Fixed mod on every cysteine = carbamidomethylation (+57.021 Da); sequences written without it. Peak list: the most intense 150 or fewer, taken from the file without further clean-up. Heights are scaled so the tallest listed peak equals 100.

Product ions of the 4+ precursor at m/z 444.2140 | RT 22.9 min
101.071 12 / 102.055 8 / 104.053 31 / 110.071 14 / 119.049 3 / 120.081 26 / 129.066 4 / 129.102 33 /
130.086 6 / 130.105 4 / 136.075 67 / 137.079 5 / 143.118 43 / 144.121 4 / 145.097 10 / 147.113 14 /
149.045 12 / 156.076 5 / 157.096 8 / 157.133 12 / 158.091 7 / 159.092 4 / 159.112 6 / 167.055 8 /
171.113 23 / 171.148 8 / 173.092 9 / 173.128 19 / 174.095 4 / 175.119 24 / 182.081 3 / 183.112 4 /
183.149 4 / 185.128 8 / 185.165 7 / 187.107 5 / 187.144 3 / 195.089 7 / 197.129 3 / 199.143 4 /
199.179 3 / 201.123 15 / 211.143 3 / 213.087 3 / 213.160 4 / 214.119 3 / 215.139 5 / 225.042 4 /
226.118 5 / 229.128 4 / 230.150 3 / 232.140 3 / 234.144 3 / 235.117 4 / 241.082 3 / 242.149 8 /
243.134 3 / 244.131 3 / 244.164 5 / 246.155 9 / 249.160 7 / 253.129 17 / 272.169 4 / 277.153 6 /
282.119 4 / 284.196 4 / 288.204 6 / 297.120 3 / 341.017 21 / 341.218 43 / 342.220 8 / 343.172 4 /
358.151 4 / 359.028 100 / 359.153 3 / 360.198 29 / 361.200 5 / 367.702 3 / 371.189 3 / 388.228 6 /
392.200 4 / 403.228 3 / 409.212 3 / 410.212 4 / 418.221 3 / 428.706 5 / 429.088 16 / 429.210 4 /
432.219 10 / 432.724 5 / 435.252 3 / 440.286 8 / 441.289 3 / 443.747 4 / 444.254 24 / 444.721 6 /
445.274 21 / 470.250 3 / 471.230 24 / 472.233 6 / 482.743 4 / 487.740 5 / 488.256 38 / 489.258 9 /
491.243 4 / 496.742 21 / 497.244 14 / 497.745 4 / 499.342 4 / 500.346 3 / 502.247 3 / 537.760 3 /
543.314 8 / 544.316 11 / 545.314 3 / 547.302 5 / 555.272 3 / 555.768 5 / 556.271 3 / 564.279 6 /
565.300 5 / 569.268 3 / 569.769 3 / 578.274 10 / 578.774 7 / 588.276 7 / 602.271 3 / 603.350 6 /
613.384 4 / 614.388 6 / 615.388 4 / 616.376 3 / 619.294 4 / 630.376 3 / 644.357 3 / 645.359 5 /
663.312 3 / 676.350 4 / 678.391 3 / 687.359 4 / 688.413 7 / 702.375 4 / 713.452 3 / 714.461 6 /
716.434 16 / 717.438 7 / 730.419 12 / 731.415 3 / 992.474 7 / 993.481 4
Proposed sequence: SGHKPNLEEYMQNAR
Conf.: almost certain
Mods: none
Elemental formula: C74H116N24O25S
Calculated monoisotopic mass: 1772.8264 Da
Matched intensity: 31%
Observed mass: 1772.827 Da
Order taken from the database: S1-H3, P5-L7
Explained peaks: 101.071 immonium Q, 102.055 immonium E, 104.053 immonium M, 110.071 immonium H, 136.075 immonium Y, 137.079 immonium Y isotope, 158.091 y1-NH3+, 175.119 y1+, 229.128 y2-NH3+, 246.155 y2+, 282.119 b3+, 343.172 y3-NH3+, 360.198 y3+, 361.200 y3+ isotope, 367.702 b7++, 392.200 b4-H2O+, 410.212 b4+, 432.219 b8++, 432.724 b8++ isotope, 471.230 y4-NH3+, 472.233 y4-NH3+ isotope, 487.740 b9-H2O++, 488.256 y4+, 489.258 y4+ isotope, 496.742 b9++, 497.244 b9++ isotope, 497.745 b9++ 2nd isotope, 569.268 b10-H2O++, 569.769 b10-H2O++ isotope, 578.274 b10++, 578.774 b10++ isotope, 602.271 y5-NH3+, 619.294 y5+, 992.474 b9+, 993.481 b9+ isotope

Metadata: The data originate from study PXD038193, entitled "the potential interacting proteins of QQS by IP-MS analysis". Sample origin: Arabidopsis thaliana. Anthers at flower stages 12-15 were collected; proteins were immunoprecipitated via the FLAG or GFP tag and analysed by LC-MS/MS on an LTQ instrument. Recorded for this sample: material: anthers; time: flower stage 12-15; genotype: QQS overexpression (35S:QQS-Flag); extract: anti-FLAG immunoprecipitation. The proteins had been digested by trypsin. Instrument: LTQ (fragmentation by HCD).